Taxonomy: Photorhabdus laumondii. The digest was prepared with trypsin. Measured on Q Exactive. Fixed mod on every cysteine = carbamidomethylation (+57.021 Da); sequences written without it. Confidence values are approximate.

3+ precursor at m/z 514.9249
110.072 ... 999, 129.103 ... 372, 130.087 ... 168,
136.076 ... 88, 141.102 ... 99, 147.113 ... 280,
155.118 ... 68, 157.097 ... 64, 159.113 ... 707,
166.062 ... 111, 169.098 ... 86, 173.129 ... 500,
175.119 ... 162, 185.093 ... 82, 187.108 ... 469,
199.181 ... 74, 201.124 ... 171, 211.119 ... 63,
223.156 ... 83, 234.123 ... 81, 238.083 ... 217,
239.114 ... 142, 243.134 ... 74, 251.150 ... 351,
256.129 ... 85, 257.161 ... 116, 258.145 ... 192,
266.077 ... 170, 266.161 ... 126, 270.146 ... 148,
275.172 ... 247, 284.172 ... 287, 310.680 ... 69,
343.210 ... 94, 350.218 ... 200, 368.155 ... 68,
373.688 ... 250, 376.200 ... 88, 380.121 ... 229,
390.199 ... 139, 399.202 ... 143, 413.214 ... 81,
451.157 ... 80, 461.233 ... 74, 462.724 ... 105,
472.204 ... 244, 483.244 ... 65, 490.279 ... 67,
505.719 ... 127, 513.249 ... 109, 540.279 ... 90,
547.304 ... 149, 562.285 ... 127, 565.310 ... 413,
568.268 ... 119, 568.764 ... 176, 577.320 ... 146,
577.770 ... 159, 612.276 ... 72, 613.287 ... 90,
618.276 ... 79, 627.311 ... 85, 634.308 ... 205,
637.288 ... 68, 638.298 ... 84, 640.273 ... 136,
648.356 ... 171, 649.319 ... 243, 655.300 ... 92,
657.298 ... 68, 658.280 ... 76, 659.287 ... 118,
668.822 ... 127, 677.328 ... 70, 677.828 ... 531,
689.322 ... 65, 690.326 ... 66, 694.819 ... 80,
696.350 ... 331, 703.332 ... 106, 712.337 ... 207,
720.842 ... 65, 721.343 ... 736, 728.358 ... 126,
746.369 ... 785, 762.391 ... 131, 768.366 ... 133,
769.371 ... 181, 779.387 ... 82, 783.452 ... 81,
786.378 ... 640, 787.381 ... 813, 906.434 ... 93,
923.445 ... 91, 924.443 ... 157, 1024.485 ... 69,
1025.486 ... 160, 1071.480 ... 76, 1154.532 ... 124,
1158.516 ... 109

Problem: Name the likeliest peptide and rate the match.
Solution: LHVSQMTPSTADQK
Confidence: 99%

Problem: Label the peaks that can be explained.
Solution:
- imm. H, 110.072
- y1-H2O, 129.103
- y1-NH3, 130.087
- y1, 147.113
- a2, 223.156
- b2, 251.150
- y2-H2O, 257.161
- y2-NH3, 258.145
- y2, 275.172
- b3, 350.218
- y7²⁺, 373.688
- y3, 390.199
- b7²⁺, 399.202
- y4, 461.233
- internal-PSTAD, 472.204
- b5-H2O, 547.304
- y5, 562.285
- b5, 565.310
- y12-NH3²⁺, 638.298
- y6, 649.319
- b6, 696.350
- y7-H2O, 728.358
- y7, 746.369
- b7-H2O, 779.387
Another precursor seems to contribute: VSSLETHPFEEHK [z=3] - b2 187.108, y2 284.172, y3 413.214, y5 689.322, y6 786.378, y7 923.445, y8 1024.485